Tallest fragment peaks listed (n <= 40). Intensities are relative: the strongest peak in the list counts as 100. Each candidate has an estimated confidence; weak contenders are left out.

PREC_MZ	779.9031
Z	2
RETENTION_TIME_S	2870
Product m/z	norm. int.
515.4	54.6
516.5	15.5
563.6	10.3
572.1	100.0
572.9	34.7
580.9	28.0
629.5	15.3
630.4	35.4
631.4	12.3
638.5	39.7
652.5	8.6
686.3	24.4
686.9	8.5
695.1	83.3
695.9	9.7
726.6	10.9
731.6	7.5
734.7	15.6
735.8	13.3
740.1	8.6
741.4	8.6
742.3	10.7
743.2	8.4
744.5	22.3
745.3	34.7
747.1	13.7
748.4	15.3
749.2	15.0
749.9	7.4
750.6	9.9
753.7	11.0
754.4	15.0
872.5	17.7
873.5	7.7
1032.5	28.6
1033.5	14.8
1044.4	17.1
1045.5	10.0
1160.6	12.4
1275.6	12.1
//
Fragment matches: 695.1 -> y11(2+), 515.4 -> y4, 638.5 -> y10(2+), 630.4 -> y5, 1032.5 -> y8, 580.9 -> y9(2+), 744.5 -> y12(2+), 872.5 -> y7, 1044.4 -> b9, 516.5 -> y4 13C, 629.5 -> y10-H2O(2+), 1033.5 -> y8 13C, 1160.6 -> y9, 631.4 -> y5 13C, 1275.6 -> y10, 1045.5 -> b9 13C, 741.4 -> y6-NH3, 873.5 -> y7 13C
Leading candidate: AVIDQC(cam)NKDNILR (99%)
Elemental formula: C64H111N21O22S | Precursor mass error: -1.1 ppm | Cleavages seen: 8 of 12 | Source protein: Integrin alpha-2 (ITGA2, P53710) | Organism: Bos taurus

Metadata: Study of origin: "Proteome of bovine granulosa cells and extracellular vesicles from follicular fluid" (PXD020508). Species sampled: Bos taurus. Conditions of this sample: material: follicular fluid extracellular vesicles; setting: small antral follicles 3-6 mm; extract: SDS-PAGE 10 bands, in-gel trypsin digest. Proteins were subjected to digestion with trypsin. Instrument of acquisition: LTQ Orbitrap Velos. Low-resolution MS/MS; allow 0.5 m/z on fragment masses.